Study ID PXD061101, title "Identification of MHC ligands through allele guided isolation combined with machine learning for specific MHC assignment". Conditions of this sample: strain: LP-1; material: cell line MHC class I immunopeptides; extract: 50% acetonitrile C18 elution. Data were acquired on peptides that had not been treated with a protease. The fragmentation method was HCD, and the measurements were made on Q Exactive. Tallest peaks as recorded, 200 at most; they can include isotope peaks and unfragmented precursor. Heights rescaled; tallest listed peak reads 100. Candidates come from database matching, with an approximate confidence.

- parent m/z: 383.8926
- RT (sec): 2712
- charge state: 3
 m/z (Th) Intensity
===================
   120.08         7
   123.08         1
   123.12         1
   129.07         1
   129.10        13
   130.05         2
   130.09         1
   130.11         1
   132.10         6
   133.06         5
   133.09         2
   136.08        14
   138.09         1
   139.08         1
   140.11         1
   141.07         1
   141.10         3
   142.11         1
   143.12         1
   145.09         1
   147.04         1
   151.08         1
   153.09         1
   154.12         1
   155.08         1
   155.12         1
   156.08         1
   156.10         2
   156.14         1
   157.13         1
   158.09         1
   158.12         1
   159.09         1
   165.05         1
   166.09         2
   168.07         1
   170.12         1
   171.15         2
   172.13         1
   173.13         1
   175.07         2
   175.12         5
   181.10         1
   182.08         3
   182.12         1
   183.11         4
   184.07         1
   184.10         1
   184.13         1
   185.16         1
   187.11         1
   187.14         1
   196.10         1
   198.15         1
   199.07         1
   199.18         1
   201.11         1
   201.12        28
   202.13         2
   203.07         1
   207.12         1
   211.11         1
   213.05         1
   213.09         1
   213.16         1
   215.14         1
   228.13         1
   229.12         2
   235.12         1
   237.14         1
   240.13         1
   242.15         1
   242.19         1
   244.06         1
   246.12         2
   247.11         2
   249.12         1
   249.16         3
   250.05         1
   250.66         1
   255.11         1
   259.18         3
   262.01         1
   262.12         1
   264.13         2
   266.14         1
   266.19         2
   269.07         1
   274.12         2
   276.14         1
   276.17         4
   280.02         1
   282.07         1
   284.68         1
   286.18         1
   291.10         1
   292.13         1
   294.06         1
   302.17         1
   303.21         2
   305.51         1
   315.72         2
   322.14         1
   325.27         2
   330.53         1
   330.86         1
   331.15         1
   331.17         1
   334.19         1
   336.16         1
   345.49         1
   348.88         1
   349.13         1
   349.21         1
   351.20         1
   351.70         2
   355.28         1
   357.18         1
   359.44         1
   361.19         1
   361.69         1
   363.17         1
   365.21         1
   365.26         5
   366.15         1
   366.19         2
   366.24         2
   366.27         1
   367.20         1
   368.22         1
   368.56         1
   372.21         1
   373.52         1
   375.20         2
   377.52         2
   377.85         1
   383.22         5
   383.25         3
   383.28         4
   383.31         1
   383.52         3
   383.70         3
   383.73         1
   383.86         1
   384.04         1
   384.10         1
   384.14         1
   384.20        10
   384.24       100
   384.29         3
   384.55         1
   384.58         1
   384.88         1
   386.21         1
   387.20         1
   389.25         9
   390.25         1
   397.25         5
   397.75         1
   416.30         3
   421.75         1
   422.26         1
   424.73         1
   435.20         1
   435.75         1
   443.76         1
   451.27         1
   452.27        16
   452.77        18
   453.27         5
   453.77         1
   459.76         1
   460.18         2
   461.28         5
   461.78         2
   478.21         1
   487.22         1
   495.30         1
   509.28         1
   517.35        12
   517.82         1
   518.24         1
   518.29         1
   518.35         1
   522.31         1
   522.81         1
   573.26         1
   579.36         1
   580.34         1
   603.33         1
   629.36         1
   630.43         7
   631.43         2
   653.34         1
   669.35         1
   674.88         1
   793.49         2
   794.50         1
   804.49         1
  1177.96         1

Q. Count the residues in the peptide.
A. Residue count: 9.

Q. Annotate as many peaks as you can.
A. 175.12 -> y1 +R, 276.17 -> y2 +T, 389.25 -> y3 +I, 517.35 -> y4 +K, 259.18 -> y4 2+, 630.43 -> y5 +I, 315.72 -> y5 2+, 793.49 -> y6 +Y, 397.25 -> y6 2+, 461.28 -> y7 2+ +Q, 517.82 -> y8 2+ +L, 229.12 -> b2 +DL, 357.18 -> b3 +Q, 158.09 -> y1-NH3, 250.66 -> y4-NH3 2+, 452.27 -> y7-H2O 2+, 452.77 -> y7-NH3 2+, 211.11 -> b2-H2O, 201.12 -> a2, 187.14 -> internal IT-CO, 215.14 -> internal IT, 242.15 -> internal LQ, 242.19 -> internal IK, 264.13 -> internal QY-CO, 292.13 -> internal QY, 136.08 -> imm. Y, 202.13 -> a2 isotope, 390.25 -> y3 isotope, 397.75 -> y6 2+ isotope, 453.27 -> y7-NH3 2+ isotope, 453.77 -> y7-NH3 2+ 2nd isotope, 461.78 -> y7 2+ isotope, 631.43 -> y5 isotope, 794.50 -> y6 isotope

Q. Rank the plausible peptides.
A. DLQYIKITR
Estimated probability: 0.99

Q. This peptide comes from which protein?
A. Metal transporter CNNM4 (CNNM4, Q6P4Q7), residues 705 to 713.

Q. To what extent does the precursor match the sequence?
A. The calculated m/z is 383.8924, so the error is +0.5 ppm.

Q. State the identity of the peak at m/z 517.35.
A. The ion y4 accounts for m/z 517.35: the last 4 residues (KITR), charge 1+.

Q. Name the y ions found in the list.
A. y1, y2, y3, y4, y5, y6, y7 and y8.